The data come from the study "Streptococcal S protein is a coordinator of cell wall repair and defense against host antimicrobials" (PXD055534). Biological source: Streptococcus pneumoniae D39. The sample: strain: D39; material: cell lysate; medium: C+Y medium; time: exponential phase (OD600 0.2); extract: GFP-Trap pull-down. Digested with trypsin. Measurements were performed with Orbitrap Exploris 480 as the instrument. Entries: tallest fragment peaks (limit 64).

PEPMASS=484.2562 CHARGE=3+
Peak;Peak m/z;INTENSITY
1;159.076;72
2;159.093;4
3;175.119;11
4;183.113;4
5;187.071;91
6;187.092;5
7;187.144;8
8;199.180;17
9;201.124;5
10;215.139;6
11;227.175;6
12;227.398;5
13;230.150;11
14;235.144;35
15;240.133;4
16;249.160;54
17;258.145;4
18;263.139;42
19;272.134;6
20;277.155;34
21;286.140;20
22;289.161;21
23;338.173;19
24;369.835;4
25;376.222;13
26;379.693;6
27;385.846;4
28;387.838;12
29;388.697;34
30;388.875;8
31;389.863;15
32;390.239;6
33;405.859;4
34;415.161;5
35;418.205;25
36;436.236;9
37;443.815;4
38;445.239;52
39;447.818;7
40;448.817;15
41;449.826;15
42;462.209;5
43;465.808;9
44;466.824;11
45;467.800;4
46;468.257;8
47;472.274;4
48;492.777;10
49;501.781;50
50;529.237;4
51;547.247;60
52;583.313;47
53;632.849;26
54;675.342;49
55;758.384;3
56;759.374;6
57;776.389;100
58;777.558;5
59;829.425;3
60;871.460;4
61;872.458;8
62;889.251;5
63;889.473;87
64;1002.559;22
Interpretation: GEVYILTKEEGGR (prob. 0.99)
Precursor mass error: +0.3 ppm | Source protein: Elongation factor Tu (tuf, Q04N79) | Protein positions: 311-323 | Organism: Streptococcus pneumoniae | Observed mass: 1449.747 Da | Residues the ladder does not order: G1-E2
Ion assignments: 175.119 y1 +R, 289.161 y3 +GG, 418.205 y4 +E, 547.247 y5 +E, 675.342 y6 +K, 338.173 y6^2, 776.389 y7 +T, 388.697 y7^2, 889.473 y8 +L, 445.239 y8^2, 1002.559 y9 +I, 501.781 y9^2, 583.313 y10^2 +Y, 632.849 y11^2 +V, 187.071 b2 +GE, 286.140 b3 +V, 272.134 y3-NH3, 529.237 y5-H2O, 758.384 y7-H2O, 379.693 y7-H2O^2, 871.460 y8-H2O, 436.236 y8-H2O^2, 492.777 y9-H2O^2, 159.076 a2, 258.145 a3, 187.144 internal LT-CO, 199.180 internal IL-CO, 215.139 internal LT, 227.175 internal IL, 230.150 internal TK, 235.144 internal VY-CO, 249.160 internal YI-CO, 263.139 internal VY, 277.155 internal YI, 376.222 internal VYI, 390.239 internal YIL, 472.274 internal LTKE